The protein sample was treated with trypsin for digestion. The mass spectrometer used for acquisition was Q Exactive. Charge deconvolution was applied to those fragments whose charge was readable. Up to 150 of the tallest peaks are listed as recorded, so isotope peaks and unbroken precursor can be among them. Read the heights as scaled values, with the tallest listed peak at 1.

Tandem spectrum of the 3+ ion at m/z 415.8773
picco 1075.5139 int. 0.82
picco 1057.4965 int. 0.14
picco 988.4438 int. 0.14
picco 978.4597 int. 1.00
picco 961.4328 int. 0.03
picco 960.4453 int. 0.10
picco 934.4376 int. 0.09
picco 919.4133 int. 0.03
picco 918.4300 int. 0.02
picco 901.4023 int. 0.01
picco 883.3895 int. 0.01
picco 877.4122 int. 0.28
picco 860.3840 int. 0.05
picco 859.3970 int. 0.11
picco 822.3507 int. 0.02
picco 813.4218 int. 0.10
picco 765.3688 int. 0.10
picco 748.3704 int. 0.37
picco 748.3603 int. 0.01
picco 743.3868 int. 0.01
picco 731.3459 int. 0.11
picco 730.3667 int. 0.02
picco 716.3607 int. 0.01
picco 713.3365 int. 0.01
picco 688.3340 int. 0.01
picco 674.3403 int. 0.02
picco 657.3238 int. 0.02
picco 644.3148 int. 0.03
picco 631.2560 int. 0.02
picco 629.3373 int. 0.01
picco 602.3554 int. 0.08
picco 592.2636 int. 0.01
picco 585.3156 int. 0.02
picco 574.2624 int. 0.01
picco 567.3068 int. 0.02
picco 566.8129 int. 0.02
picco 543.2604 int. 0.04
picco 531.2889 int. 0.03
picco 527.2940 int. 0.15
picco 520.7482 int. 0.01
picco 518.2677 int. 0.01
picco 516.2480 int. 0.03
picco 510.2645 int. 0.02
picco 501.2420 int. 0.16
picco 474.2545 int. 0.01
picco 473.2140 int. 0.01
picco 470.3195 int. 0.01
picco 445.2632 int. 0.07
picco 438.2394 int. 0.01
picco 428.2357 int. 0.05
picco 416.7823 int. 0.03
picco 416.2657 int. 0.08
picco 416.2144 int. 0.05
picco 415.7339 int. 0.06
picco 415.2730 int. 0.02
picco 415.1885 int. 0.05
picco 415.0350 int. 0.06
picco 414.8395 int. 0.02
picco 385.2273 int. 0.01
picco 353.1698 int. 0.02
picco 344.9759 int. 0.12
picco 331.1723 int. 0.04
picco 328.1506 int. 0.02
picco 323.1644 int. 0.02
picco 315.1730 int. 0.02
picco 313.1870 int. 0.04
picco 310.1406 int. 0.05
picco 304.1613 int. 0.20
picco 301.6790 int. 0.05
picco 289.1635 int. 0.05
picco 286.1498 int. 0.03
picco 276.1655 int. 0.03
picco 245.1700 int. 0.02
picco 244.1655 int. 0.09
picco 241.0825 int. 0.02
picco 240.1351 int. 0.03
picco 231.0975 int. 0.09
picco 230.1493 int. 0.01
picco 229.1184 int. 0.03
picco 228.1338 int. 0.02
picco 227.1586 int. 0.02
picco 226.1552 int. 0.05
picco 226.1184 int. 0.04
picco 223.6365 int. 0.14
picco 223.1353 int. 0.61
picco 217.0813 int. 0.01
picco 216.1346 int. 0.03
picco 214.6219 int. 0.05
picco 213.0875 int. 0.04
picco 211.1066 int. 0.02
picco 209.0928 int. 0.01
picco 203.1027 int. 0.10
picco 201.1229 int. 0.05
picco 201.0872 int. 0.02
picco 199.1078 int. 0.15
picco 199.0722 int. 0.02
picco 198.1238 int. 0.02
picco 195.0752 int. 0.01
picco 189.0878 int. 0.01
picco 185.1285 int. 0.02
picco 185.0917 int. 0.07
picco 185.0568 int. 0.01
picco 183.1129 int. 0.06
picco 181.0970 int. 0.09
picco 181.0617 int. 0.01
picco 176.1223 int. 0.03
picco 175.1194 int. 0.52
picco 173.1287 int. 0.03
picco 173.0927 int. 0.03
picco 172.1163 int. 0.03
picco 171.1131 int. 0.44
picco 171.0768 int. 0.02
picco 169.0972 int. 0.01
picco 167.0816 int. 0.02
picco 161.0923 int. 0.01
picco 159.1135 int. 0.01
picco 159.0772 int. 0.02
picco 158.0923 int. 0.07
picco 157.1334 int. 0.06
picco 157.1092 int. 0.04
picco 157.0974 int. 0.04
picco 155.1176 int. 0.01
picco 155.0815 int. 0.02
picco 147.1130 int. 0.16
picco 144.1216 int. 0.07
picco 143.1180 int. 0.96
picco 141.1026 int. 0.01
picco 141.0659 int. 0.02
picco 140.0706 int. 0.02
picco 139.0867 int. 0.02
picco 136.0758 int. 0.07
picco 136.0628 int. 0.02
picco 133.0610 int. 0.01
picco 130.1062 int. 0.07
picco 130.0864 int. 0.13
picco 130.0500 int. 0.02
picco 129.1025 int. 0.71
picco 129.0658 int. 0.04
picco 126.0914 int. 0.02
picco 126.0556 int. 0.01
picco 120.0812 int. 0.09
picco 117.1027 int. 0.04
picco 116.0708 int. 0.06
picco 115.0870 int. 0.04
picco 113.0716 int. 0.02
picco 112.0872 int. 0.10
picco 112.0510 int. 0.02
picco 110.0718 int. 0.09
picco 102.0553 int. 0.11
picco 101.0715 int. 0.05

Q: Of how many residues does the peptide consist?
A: Residue count: 11.

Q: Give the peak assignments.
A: y1 +R 175.12, y3 +NR 445.26, y3^2+ 223.14, y5^2+ +TD 331.17, y6 +S 748.37, y7 +E 877.41, y8 +T 978.46, y9 +P 1075.51, b2 +AV 171.11, y1-H2O 157.11, y1-NH3 158.09, y3-NH3 428.24, y3-NH3^2+ 214.62, y4-NH3 543.26, y5-NH3 644.31, y6-H2O 730.37, y6-NH3 731.35, y7-H2O 859.40, y7-NH3 860.38, y8-H2O 960.45, y8-NH3 961.43, y9-H2O 1057.50, a2 143.12, internal ST-CO 161.09, internal ST-H2O 171.08, internal PT-H2O 181.10, internal ST 189.09, internal ES-H2O 199.07, internal PT 199.11, internal TE-CO 203.10, internal TE-H2O 213.09, internal ES 217.08, internal TE 231.10, internal PTE-H2O 310.14, internal PTE 328.15, internal PTESTD 631.26, immonium E 102.06, immonium R-NH3 112.09, a2 13C 144.12, b2 13C 172.12, y1 13C 176.12, y3^2+ 13C 223.64

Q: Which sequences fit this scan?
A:
  AVPTESTDNRR (confidence 0.99)

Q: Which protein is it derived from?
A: Eukaryotic translation initiation factor 4 gamma 1 (EIF4G1, Q04637), residues 1129 to 1139.

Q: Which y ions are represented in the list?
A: y1, y3, y5, y6, y7, y8 and y9.

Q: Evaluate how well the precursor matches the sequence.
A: The error is -0.7 ppm, given a calculated m/z of 415.8776.